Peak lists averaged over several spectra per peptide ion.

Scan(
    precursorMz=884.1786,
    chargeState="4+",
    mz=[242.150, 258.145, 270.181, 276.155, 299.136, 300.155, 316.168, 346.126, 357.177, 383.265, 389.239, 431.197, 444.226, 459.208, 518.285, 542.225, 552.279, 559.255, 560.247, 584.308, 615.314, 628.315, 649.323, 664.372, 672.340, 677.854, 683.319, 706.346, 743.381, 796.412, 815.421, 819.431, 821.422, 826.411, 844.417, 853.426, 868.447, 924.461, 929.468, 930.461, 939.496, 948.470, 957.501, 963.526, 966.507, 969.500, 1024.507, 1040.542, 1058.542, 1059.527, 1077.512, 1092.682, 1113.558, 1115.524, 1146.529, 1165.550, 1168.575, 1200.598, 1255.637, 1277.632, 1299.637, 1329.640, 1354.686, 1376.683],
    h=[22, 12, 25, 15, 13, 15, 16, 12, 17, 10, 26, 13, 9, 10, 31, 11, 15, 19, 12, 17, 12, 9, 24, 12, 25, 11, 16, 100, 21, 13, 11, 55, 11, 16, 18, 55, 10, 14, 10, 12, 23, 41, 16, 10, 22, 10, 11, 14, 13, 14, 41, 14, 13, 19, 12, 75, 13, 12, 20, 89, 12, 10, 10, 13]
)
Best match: GVIIQSGN(deam)DAC(cam)IALADYVAGSQESFIGLMNGYAK
Match confidence: 0.85
Other possibilities: none found
Mods: deamidation on N8 and carbamidomethylation on C11
Theoretical neutral mass: 3532.6854 Da
Explained intensity: 13%
Bonds covered: 8 of 33
Source protein: D-alanyl-D-alanine carboxypeptidase DacC (dacC, P08506)
Residues whose order the peaks leave open: G1-I3, Q5-Q22, S24-F25, G27-L28, N30-K34
Matched peaks:
270.181,b3
383.265,b4
552.279,y5
683.319,y6
853.426,y8
966.507,y9
1200.598,y11
1329.640,y12

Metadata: Derived from Escherichia coli. Note that fragmentation was by HCD.